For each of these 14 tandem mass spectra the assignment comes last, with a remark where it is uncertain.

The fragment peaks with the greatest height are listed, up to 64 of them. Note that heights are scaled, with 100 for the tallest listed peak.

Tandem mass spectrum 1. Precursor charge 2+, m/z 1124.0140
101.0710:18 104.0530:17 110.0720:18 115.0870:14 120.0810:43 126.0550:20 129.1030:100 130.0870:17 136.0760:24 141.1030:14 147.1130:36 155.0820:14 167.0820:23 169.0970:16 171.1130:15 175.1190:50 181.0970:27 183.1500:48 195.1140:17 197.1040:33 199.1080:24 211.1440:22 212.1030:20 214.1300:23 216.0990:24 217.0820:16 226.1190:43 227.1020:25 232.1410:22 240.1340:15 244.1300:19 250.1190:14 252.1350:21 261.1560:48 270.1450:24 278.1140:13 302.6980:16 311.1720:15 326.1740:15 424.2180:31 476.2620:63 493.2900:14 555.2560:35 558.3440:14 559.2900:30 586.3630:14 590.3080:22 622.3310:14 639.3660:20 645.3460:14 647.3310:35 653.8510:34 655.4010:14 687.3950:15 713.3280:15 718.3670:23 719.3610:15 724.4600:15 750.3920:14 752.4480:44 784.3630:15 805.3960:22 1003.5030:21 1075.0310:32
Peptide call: GRPLS(ph)EQFGPGASVASAMYNK
Match probability: 95%
Labelled peaks:
mz,ion
101.0710,Q immonium
104.0530,M immonium
120.0810,F immonium
129.1030,y(1)-H2O
130.0870,y(1)-NH3
136.0760,Y immonium
147.1130,y(1)
197.1040,b(2)-NH3
212.1030,internal GPG
214.1300,b(2)
216.0990,internal GAS
226.1190,internal PGA
244.1300,y(2)-NH3
261.1560,y(2)
424.2180,y(3)
493.2900,b(5)-H3PO4
555.2560,y(4)
622.3310,b(6)-H3PO4
713.3280,y(6)
750.3920,b(7)-H3PO4
784.3630,y(7)
1075.0310,p-H3PO4^2

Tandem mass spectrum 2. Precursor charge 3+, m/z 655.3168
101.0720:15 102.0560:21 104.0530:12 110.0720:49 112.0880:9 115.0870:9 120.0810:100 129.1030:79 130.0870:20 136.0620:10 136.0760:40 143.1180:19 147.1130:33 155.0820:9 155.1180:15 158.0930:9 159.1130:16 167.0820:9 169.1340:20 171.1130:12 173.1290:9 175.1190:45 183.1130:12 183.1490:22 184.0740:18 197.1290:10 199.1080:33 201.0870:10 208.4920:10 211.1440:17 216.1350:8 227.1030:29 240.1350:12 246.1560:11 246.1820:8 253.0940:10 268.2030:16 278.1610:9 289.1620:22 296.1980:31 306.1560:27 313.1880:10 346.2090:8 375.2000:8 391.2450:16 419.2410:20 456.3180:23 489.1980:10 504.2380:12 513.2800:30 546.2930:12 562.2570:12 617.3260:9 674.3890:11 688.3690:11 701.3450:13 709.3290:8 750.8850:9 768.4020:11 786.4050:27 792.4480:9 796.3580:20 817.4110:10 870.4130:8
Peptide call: LPEFDAEMEEVKAEAQK
Match probability: 90%
Labelled peaks:
mz,ion
101.0720,Q immonium
102.0560,E immonium
104.0530,M immonium
120.0810,F immonium
129.1030,y(1)-H2O
130.0870,y(1)-NH3
147.1130,y(1)
183.1490,a(2)
211.1440,b(2)
346.2090,y(3)
546.2930,y(5)
674.3890,y(6)

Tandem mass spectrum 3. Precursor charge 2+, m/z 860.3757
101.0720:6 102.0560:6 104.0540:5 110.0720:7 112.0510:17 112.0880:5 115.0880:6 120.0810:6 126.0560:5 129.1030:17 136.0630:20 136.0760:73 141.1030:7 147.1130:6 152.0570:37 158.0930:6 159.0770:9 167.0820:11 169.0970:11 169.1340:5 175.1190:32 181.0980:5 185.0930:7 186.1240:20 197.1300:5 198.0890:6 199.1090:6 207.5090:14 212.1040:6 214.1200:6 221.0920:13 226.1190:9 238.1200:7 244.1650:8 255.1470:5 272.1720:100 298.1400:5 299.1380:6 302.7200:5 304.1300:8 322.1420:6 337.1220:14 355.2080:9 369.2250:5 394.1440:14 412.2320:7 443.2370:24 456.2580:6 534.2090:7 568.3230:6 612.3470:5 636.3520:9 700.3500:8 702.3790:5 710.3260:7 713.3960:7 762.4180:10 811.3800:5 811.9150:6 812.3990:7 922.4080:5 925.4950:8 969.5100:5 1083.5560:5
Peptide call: (ac)-MYGTGTGAQTGVTT(ph)PR
Match probability: 95%
Labelled peaks:
mz,ion
101.0720,Q immonium
104.0540,M immonium
112.0880,R-NH3 immonium
136.0760,Y immonium
158.0930,y(1)-NH3
159.0770,internal GT
175.1190,y(1)
221.0920,internal YG
255.1470,y(2)-NH3
272.1720,y(2)
304.1300,internal YGT-H2O
322.1420,internal YGT
337.1220,b(2)
355.2080,y(3)-H3PO4
394.1440,b(3)
456.2580,y(4)-H3PO4
612.3470,y(6)-H3PO4
710.3260,y(6)
713.3960,y(7)-H3PO4
811.3800,y(7)
922.4080,y(8)-NH3
969.5100,y(10)-H3PO4

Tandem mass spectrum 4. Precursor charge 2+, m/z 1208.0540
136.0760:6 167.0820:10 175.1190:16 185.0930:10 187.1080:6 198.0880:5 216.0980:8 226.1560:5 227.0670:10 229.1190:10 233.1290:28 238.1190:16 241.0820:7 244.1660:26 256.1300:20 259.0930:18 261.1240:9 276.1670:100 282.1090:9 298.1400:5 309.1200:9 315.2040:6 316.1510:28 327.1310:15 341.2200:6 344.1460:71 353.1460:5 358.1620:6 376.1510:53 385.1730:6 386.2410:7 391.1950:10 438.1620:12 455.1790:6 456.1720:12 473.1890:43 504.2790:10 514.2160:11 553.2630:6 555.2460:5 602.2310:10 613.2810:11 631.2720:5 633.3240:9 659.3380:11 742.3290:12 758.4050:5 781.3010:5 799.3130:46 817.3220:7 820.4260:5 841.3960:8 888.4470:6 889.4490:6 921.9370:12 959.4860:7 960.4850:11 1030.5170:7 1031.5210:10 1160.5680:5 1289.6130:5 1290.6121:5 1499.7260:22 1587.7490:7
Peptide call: (ac)-SDVEENTVPASEEVEVSADAAPK
Match probability: 90%
Labelled peaks:
mz,ion
226.1560,y(2)-H2O
227.0670,b(2)-H2O
238.1190,internal PAS-H2O
244.1660,y(2)
256.1300,internal PAS
315.2040,y(3)
316.1510,a(3)
344.1460,b(3)
358.1620,internal VEE
385.1730,internal PASE
386.2410,y(4)
455.1790,b(4)-H2O
473.1890,b(4)
514.2160,internal PASEE
602.2310,b(5)
613.2810,internal PASEEV
659.3380,y(7)
758.4050,y(8)
799.3130,b(7)-H2O
817.3220,b(7)
1499.7260,y(15)

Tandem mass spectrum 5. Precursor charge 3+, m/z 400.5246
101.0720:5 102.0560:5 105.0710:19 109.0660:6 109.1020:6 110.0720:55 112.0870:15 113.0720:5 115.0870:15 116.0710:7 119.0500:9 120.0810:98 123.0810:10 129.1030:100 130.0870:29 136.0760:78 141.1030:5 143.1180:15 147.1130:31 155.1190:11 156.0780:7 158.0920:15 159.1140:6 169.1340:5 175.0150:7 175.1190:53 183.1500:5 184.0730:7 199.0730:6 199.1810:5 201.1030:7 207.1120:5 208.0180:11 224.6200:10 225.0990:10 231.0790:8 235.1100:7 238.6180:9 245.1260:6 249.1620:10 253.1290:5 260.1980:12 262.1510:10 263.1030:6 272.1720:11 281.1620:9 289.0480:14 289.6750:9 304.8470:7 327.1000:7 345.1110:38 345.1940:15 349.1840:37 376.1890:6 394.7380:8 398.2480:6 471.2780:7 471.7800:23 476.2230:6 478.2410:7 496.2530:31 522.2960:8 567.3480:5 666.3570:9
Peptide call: KS(ph)HTGLFSSR
Match probability: 55%
Runners-up: KSHT(ph)GLFSSR (confidence 40%)
The doubt is over which residue is modified.
Labelled peaks, assuming the first:
mz,ion
110.0720,H immonium
112.0870,R-NH3 immonium
120.0810,F immonium
158.0920,y(1)-NH3
175.1190,y(1)
245.1260,y(2)-NH3
262.1510,y(2)
349.1840,y(3)
478.2410,y(4)-H2O
496.2530,y(4)
666.3570,y(6)

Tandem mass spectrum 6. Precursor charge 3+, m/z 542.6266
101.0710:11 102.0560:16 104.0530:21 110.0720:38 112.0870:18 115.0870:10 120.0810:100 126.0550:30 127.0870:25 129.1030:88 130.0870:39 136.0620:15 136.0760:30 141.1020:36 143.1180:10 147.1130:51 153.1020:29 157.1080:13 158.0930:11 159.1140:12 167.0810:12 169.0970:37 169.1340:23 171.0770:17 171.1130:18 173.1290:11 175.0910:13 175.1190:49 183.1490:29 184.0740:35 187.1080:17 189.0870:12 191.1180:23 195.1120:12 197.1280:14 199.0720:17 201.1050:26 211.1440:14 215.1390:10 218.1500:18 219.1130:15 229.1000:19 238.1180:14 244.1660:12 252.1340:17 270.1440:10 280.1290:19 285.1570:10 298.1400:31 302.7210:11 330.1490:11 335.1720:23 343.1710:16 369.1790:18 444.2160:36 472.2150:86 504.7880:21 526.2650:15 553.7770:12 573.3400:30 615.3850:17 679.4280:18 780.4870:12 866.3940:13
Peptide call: APLTPPGT(ph)PVVNALAK
Match probability: 75%
Runners-up: APLT(ph)PPGTPVVNALAK (confidence 10%)
The doubt is over which residue is modified.
Labelled peaks, assuming the first:
mz,ion
129.1030,y(1)-H2O
130.0870,y(1)-NH3
141.1020,a(2)
147.1130,y(1)
169.0970,b(2)
218.1500,y(2)
573.3400,y(12)-H3PO4^2
615.3850,y(6)

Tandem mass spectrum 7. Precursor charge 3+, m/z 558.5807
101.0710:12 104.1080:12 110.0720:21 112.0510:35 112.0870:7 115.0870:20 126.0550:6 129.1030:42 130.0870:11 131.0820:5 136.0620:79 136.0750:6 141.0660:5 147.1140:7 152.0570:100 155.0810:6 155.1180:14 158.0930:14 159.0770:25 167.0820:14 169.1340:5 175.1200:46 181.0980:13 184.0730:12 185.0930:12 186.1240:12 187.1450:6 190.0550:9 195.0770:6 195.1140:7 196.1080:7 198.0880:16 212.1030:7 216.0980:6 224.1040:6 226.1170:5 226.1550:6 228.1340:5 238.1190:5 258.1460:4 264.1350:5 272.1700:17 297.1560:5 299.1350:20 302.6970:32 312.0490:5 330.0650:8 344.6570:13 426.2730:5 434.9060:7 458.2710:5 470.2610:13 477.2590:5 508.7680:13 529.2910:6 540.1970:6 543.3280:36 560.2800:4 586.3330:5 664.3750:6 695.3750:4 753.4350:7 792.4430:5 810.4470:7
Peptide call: TGGT(ph)PS(ph)GKPSTPSALR
Match probability: 25%
Runners-up: TGGT(ph)PSGKPST(ph)PSALR (confidence 25%); TGGT(ph)PSGKPS(ph)TPSALR (confidence 20%); none of these (confidence 30%)
The doubt is over which residue is modified.
Labelled peaks, assuming the first:
mz,ion
112.0870,R-NH3 immonium
131.0820,a(2)
141.0660,b(2)-H2O
158.0930,y(1)-NH3
159.0770,b(2)
175.1200,y(1)
198.0880,b(3)-H2O
216.0980,b(3)
272.1700,y(5)^2
299.1350,b(4)-H3PO4
543.3280,y(5)
810.4470,y(8)-H2O

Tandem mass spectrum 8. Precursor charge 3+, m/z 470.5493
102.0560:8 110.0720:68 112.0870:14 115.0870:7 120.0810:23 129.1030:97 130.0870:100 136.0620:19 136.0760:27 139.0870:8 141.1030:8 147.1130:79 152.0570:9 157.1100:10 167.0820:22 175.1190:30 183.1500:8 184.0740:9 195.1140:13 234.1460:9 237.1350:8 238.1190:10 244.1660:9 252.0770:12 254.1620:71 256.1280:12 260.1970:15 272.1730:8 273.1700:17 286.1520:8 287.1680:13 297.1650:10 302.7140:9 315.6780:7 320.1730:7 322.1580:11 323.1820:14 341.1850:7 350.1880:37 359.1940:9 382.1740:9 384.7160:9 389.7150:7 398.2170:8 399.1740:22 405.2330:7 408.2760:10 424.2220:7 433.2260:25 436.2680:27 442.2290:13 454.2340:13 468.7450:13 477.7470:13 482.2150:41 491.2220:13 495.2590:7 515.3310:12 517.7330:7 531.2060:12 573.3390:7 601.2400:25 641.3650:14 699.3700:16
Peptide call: RPS(ph)LHGS(ph)PSALK
Match probability: 80%
Runners-up: RPS(ph)LHGSPS(ph)ALK (confidence 15%)
The doubt is over which residue is modified.
Labelled peaks, assuming the first:
mz,ion
110.0720,H immonium
112.0870,R-NH3 immonium
129.1030,y(1)-H2O
130.0870,y(1)-NH3
147.1130,y(1)
237.1350,b(2)-NH3
238.1190,internal PSA-H2O
254.1620,b(2)
256.1280,internal PSA
260.1970,y(2)
287.1680,b(5)-H3PO4^2
315.6780,b(6)-H3PO4^2
323.1820,b(3)-H3PO4
389.7150,y(8)-H3PO4^2
399.1740,b(7)-H3PO4^2
436.2680,b(4)-H3PO4
491.2220,b(9)-H3PO4^2
531.2060,b(9)-H2O^2
641.3650,y(7)-H3PO4

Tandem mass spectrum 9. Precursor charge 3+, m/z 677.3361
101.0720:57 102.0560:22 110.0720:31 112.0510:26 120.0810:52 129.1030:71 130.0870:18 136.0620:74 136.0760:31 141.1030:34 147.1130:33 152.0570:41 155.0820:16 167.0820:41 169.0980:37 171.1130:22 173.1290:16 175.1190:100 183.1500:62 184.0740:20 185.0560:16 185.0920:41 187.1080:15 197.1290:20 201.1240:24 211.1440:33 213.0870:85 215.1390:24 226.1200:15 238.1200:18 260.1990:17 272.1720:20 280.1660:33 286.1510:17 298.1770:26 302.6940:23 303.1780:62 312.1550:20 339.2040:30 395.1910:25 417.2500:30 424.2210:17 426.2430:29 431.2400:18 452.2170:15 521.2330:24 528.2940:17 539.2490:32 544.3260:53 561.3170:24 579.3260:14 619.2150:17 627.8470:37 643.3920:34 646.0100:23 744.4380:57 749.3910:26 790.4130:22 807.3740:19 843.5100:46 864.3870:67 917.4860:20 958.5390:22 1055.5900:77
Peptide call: DGS(ph)PISPIQPDVTVLQQR
Match probability: 75%
Runners-up: DGSPIS(ph)PIQPDVTVLQQR (confidence 20%)
The doubt is over which residue is modified.
Labelled peaks, assuming the first:
mz,ion
101.0720,Q immonium
175.1190,y(1)
280.1660,internal PIS-H2O
286.1510,y(2)-NH3
298.1770,internal PIS
303.1780,y(2)
312.1550,internal PDV
339.2040,internal PIQ
431.2400,y(3)
452.2170,b(5)-H3PO4
528.2940,y(9)^2
539.2490,b(6)-H3PO4
544.3260,y(4)
619.2150,b(6)-H2O
643.3920,y(5)
744.4380,y(6)
749.3910,b(8)-H3PO4
843.5100,y(7)
958.5390,y(8)
1055.5900,y(9)

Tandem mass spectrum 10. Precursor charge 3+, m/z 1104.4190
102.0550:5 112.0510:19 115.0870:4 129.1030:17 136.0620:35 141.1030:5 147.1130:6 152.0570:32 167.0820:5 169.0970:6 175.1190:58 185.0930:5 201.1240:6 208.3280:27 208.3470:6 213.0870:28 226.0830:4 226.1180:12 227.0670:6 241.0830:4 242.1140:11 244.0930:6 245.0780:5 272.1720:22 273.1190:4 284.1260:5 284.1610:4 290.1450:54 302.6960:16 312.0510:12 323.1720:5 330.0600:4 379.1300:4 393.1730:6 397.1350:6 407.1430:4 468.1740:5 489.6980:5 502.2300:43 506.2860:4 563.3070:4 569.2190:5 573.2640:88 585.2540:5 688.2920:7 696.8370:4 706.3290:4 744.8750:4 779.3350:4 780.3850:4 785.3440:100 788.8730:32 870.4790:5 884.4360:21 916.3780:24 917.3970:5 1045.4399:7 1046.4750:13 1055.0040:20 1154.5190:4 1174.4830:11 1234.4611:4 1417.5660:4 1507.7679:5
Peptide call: EDS(ph)TATGSKETT(ph)PDVGSANEEEMPDAPDDR
Match probability: 15%
Runners-up: EDST(ph)ATGSKETT(ph)PDVGSANEEEMPDAPDDR (confidence 10%); EDSTAT(ph)GSKETT(ph)PDVGSANEEEMPDAPDDR (confidence 5%); EDS(ph)TAT(ph)GSKETTPDVGSANEEEMPDAPDDR (confidence 5%); none of these (confidence 65%)
The doubt is over which residue is modified.
Labelled peaks, assuming the first:
mz,ion
102.0550,a(1)
141.1030,internal AP-CO
169.0970,internal AP
175.1190,y(1)
185.0930,internal PD-CO
213.0870,internal PD
226.0830,internal NE-H2O
227.0670,b(2)-H2O
244.0930,internal NE
245.0780,b(2)
273.1190,y(2)-NH3
284.1260,internal PDA
290.1450,y(2)
393.1730,y(7)^2
502.2300,y(4)
573.2640,y(5)
688.2920,y(6)
785.3440,y(7)
916.3780,y(8)
1045.4399,y(9)
1174.4830,y(10)
1417.5660,y(12)

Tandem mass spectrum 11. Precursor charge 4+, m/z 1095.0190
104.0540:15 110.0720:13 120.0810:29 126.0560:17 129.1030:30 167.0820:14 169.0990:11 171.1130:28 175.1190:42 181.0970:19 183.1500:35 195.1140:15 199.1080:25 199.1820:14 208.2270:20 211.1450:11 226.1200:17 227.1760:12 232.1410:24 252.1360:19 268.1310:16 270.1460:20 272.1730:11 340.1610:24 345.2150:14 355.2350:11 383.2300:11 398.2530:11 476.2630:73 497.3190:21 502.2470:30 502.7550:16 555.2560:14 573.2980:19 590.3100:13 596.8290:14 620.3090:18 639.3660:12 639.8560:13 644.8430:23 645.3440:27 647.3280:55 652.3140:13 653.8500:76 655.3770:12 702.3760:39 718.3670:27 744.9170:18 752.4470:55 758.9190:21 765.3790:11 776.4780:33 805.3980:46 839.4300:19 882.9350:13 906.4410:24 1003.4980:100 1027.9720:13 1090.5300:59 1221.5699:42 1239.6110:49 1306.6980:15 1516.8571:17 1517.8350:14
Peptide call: LQRVPS(ph)LPPTQEVEEEGPMQGMVSPNQVPASHQTSPTASR
Match probability: 60%
Runners-up: none of these (confidence 40%)
Labelled peaks:
mz,ion
104.0540,M immonium
110.0720,H immonium
175.1190,y(1)
398.2530,b(3)
497.3190,b(4)
620.3090,y(12)^2
776.4780,b(7)-H3PO4
882.9350,y(17)^2
1090.5300,y(21)^2
1239.6110,y(12)

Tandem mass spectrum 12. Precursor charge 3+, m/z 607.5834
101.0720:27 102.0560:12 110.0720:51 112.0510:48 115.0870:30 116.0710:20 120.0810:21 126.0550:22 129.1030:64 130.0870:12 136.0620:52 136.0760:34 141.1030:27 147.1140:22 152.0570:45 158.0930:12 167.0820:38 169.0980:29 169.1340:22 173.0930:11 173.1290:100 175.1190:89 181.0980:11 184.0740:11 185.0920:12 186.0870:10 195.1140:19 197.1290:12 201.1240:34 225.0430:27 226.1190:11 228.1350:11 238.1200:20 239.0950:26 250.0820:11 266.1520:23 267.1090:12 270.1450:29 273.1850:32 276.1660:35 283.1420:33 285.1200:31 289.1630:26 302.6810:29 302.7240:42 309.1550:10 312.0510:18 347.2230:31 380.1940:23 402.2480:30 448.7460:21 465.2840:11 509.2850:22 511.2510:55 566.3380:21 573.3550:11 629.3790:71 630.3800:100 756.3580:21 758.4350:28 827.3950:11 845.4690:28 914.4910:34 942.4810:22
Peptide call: KTTSDS(ph)LT(ph)AEDDHLK
Match probability: 10%
Runners-up: KT(ph)TSDSLT(ph)AEDDHLK (confidence 10%); KTTS(ph)DSLT(ph)AEDDHLK (confidence 5%); KT(ph)TSDS(ph)LTAEDDHLK (confidence 5%); none of these (confidence 70%)
The doubt is over which residue is modified.
Labelled peaks, assuming the first:
mz,ion
102.0560,E immonium
110.0720,H immonium
129.1030,y(1)-H2O
130.0870,y(1)-NH3
147.1140,y(1)
756.3580,y(6)
827.3950,y(7)

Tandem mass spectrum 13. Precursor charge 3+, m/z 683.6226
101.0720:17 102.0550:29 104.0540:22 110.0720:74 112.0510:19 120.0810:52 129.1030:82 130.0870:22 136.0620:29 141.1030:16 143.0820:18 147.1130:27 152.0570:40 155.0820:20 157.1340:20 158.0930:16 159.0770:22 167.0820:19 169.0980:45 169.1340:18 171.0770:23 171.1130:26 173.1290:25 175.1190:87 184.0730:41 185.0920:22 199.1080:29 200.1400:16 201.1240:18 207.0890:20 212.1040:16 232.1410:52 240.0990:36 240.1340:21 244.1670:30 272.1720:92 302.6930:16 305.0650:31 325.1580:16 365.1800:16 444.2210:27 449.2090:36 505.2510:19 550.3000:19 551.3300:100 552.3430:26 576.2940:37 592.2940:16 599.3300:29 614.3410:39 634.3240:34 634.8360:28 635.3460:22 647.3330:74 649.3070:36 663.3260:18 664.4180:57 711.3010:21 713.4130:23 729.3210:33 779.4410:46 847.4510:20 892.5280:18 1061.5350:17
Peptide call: S(ph)HM(ox)AFENTSTSIAAAQMR
Match probability: 85%
Runners-up: none of these (confidence 15%)
Labelled peaks:
mz,ion
101.0720,Q immonium
102.0550,E immonium
104.0540,M immonium
110.0720,H immonium
120.0810,F immonium
158.0930,y(1)-NH3
175.1190,y(1)
207.0890,b(2)-H3PO4
305.0650,b(2)
505.2510,y(4)
576.2940,y(5)
647.3330,y(6)
847.4510,y(8)

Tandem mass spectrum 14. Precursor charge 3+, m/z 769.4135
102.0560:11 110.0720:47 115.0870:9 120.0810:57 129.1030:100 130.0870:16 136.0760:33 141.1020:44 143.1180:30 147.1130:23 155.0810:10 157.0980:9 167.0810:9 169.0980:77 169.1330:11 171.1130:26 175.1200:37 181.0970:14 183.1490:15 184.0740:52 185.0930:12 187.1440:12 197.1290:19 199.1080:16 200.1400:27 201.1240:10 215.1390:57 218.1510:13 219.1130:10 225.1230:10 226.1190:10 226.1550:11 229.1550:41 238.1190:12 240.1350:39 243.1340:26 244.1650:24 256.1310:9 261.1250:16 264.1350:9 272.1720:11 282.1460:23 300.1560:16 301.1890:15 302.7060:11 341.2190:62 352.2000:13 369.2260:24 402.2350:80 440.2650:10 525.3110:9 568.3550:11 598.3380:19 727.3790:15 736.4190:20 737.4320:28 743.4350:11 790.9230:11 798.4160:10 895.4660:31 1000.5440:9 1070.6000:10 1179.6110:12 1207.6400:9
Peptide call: ELAPTTLPYIHGGNVLIDPSAK
Match probability: 90%
Labelled peaks:
mz,ion
102.0560,a(1)
110.0720,H immonium
129.1030,y(1)-H2O
130.0870,y(1)-NH3
136.0760,Y immonium
147.1130,y(1)
200.1400,y(2)-H2O
201.1240,y(2)-NH3
215.1390,a(2)
218.1510,y(2)
225.1230,b(2)-H2O
238.1190,internal PSA-H2O
243.1340,b(2)
256.1310,internal PSA
282.1460,internal PTT-H2O
300.1560,internal PTT
402.2350,y(4)
743.4350,y(7)
790.9230,y(15)^2
1070.6000,y(11)
1207.6400,y(12)

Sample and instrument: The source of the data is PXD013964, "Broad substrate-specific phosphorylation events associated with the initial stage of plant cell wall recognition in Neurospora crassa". Taxonomy: Neurospora crassa. Digestion of the proteins employed trypsin. Mass spectrometer used: Q Exactive.